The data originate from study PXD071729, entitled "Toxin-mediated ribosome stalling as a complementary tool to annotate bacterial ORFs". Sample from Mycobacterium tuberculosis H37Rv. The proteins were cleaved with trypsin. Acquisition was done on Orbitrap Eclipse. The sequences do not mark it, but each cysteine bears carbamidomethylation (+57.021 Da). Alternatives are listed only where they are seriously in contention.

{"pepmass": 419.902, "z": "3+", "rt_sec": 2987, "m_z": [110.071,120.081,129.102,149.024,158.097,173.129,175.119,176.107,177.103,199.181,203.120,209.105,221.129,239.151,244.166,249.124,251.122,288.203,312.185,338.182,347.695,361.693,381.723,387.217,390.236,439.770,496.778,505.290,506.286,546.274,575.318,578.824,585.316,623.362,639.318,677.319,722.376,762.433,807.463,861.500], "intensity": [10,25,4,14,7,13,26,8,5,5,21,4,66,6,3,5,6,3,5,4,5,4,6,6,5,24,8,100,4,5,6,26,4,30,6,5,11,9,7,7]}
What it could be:
  TFMVRPTHIR	near certain
Elemental formula: C56H92N18O13S; Matched intensity: 70%; Bonds covered: 7 of 9; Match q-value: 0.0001; From protein: RNA helicase (rhlE, O05855); Location: 223-232; Taxon: Mycobacterium tuberculosis; Precursor neutral mass: 1256.684 Da
Ions assigned: 175.119 (y1+ +R), 288.203 (y2+ +I), 623.362 (y5+ +PTH), 312.185 (y5++), 390.236 (y6++ +R), 439.770 (y7++ +V), 505.290 (y8++ +M), 578.824 (y9++ +F), 249.124 (b2+ +TF), 762.433 (y6-NH3+), 381.723 (y6-NH3++), 861.500 (y7-NH3+), 496.778 (y8-NH3++), 221.129 (a2+), 387.217 (int MVR), 110.071 (imm. H), 120.081 (imm. F)